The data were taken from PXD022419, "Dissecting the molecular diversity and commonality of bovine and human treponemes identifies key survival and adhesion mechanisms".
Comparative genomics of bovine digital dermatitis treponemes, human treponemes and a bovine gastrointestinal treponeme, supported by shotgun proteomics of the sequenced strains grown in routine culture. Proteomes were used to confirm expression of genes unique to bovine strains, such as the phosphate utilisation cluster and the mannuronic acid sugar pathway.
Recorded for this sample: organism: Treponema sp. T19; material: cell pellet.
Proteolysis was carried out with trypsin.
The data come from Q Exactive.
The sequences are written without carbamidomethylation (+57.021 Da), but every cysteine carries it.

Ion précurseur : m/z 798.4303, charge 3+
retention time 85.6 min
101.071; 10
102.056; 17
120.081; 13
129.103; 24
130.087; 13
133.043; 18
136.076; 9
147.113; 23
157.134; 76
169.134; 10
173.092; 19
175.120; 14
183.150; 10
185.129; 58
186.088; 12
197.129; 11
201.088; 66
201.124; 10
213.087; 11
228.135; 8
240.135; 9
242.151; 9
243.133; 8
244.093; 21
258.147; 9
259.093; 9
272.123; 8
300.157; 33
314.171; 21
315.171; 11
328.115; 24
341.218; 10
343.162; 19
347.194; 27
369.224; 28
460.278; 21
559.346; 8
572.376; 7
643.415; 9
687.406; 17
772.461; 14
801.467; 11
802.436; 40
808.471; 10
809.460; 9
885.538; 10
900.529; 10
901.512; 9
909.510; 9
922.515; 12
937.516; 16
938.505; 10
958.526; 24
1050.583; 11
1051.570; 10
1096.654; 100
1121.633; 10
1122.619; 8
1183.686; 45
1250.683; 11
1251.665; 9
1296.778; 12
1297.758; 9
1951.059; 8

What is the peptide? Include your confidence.
1. ALEEPIRQIAENAGVDGAVIAEK (prob. 99%)

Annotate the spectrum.
147.113	y1
347.194	y3
460.278	y4
559.346	y5
687.406	y7
802.436	y8
901.512	y9
958.526	y10
1951.059	y19
185.129	b2
314.171	b3
809.460	b7
937.516	b8
1050.583	b9
1121.633	b10
1250.683	b11
129.103	y1-H2O
130.087	y1-NH3
258.147	y2-H2O
157.134	a2
228.135	internal-AGV
244.093	internal-DGA
272.123	internal-GVD
341.218	internal-GAVI
343.162	internal-AGVD
101.071	imm(Q)
102.056	imm(E)
Probable co-eluting peptide: ASM[Oxidation]M[Oxidation]TITNPDDLNAIEAALQLK (3+, m/z 798.07): y5 572.376, y6 643.415, y7 772.461, y8 885.538